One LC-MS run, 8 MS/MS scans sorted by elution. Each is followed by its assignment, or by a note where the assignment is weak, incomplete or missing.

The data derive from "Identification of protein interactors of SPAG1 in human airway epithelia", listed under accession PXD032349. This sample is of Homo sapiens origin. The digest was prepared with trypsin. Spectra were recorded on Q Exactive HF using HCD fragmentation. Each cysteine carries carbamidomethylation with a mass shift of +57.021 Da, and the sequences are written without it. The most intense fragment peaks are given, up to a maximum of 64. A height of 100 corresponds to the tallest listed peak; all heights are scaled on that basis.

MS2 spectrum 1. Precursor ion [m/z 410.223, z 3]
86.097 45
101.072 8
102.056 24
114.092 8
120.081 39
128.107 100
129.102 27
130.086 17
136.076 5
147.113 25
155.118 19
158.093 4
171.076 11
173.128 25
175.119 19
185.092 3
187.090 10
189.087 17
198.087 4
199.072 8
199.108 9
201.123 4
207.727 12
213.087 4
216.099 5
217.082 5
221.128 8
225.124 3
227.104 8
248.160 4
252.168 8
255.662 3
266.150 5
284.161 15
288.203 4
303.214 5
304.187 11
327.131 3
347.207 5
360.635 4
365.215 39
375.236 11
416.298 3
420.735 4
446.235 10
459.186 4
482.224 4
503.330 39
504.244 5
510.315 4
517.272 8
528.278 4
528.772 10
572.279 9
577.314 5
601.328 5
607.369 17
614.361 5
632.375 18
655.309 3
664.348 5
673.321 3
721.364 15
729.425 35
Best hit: [Gln->pyro-Glu]-QILSADDKTVR [very likely, 95%]
Taxon: Homo sapiens
Neutral mass: 1227.647 Da
Annotation:
175.119: y(1)
375.236: y(3)
503.330: y(4)
252.168: y(4)(2+)
446.235: y(8)(2+)
225.124: b(2)
158.093: y(1)-NH3
601.328: y(5)-NH3
86.097: L/I immonium
101.072: Q immonium

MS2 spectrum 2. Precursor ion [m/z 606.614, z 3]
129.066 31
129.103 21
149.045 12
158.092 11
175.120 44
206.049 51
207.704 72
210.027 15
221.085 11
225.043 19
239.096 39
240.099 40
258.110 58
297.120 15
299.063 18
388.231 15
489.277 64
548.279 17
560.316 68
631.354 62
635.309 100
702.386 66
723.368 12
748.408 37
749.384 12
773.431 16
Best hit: EGQGEGETQEAAAATAAAR [very likely, 90%]
Taxon: Homo sapiens
Neutral mass: 1816.820 Da
Annotation:
175.120: y(1)
388.231: y(4)
489.277: y(5)
560.316: y(6)
631.354: y(7)
702.386: y(8)
773.431: y(9)
158.092: y(1)-NH3
297.120: b(3)-H2O

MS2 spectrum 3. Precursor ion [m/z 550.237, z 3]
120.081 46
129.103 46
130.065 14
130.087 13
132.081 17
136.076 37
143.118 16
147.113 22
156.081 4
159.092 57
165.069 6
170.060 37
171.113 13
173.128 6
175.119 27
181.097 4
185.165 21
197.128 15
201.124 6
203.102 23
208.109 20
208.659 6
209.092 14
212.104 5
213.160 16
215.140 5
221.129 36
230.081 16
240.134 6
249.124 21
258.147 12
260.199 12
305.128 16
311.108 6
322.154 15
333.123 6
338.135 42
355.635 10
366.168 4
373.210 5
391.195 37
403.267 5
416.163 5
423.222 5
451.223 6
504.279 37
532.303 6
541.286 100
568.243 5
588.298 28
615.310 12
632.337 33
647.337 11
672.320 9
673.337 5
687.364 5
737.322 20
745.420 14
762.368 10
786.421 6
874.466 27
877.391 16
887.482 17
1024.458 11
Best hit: WYM[Oxidation]QFDDDEKQK [near certain, 99%]
Taxon: Homo sapiens
Neutral mass: 1647.689 Da
Annotation:
147.113: y(1)
403.267: y(3)
647.337: y(5)
762.368: y(6)
877.391: y(7)
1024.458: y(8)
129.103: y(1)-H2O
130.087: y(1)-NH3
258.147: y(2)-NH3
568.243: y(9)-NH3(2+)
322.154: a(2)
120.081: F immonium
136.076: Y immonium
159.092: W immonium
Probably mixed in: QPELQISER (2+, m/z 550.29): y(1) 175.119, y(3) 391.195, y(4) 504.279, y(5) 632.337, y(6) 745.420, y(7) 874.466

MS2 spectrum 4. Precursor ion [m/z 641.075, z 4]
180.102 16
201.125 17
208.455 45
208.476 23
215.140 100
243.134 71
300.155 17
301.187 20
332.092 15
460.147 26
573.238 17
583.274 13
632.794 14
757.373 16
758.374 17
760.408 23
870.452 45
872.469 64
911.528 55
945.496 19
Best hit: LEGELEELKAQM[Oxidation]ASAGQGKEEAVK [toss-up, 60%]; or other [toss-up, 40%]
Neutral mass: 2560.271 Da
Annotation:
760.408: y(7)
945.496: y(9)
243.134: b(2)
300.155: b(3)
870.452: y(8)-H2O
872.469: y(17)-H2O(2+)
215.140: a(2)

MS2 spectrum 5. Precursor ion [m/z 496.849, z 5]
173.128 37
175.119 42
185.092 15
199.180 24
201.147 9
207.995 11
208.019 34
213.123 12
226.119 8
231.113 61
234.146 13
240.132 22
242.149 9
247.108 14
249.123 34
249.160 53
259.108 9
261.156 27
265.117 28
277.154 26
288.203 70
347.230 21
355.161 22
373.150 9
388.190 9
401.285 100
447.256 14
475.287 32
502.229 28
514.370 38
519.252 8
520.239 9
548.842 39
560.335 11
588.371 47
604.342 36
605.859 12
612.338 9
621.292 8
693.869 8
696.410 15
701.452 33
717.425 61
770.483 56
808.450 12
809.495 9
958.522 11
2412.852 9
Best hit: EKDFQGM[Oxidation]LEYHKEDEALLIR [very likely, 90%]
Taxon: Homo sapiens
Neutral mass: 2479.209 Da
Annotation:
175.119: y(1)
288.203: y(2)
401.285: y(3)
201.147: y(3)(2+)
514.370: y(4)
958.522: y(8)
612.338: y(10)(2+)
693.869: y(11)(2+)
520.239: b(4)
240.132: b(2)-H2O
355.161: b(3)-H2O
502.229: b(4)-H2O
519.252: internal KDFQ

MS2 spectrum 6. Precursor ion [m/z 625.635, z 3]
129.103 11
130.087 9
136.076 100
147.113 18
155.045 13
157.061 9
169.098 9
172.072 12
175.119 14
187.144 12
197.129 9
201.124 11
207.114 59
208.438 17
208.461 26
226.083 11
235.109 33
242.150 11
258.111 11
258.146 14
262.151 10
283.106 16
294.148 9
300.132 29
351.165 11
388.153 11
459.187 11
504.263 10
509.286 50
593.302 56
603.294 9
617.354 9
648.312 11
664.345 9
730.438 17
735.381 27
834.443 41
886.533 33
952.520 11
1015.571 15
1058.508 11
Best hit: GNQLQEFAAM[Oxidation]LM[Oxidation]PHQK [very likely, 90%]
Taxon: Homo sapiens
Neutral mass: 1873.883 Da
Annotation:
147.113: y(1)
509.286: y(4)
1058.508: y(9)
603.294: y(10)(2+)
172.072: b(2)
300.132: b(3)
129.103: y(1)-H2O
130.087: y(1)-NH3
258.146: y(2)-NH3
155.045: b(2)-NH3
283.106: b(3)-NH3

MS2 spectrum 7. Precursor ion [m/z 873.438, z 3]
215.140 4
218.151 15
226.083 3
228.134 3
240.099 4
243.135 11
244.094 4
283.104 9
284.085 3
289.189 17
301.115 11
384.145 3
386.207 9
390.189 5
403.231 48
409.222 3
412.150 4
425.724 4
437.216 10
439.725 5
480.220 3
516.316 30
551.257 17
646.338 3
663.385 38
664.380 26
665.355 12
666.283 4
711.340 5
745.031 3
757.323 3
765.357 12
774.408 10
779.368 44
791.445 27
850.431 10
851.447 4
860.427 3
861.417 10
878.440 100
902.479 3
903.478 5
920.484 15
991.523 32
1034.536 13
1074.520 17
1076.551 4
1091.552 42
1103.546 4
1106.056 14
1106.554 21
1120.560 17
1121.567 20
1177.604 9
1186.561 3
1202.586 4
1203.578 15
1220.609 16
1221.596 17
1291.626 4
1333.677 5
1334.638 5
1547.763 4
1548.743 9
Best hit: none found
Neutral mass: 2617.292 Da

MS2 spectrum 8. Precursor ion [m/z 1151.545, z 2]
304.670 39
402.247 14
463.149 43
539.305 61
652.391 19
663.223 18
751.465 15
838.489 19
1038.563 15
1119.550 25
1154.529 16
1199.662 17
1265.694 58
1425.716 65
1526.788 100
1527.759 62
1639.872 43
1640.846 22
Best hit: AEDM[Oxidation]AELTCLNEASVLHNLR [near certain, 99%]
Taxon: Homo sapiens
Neutral mass: 2301.075 Da
Annotation:
402.247: y(3)
539.305: y(4)
652.391: y(5)
751.465: y(6)
838.489: y(7)
1038.563: y(9)
1265.694: y(11)
1425.716: y(12)
1526.788: y(13)
1639.872: y(14)
463.149: b(4)
663.223: b(6)
1119.550: prec-CH4SO(2+)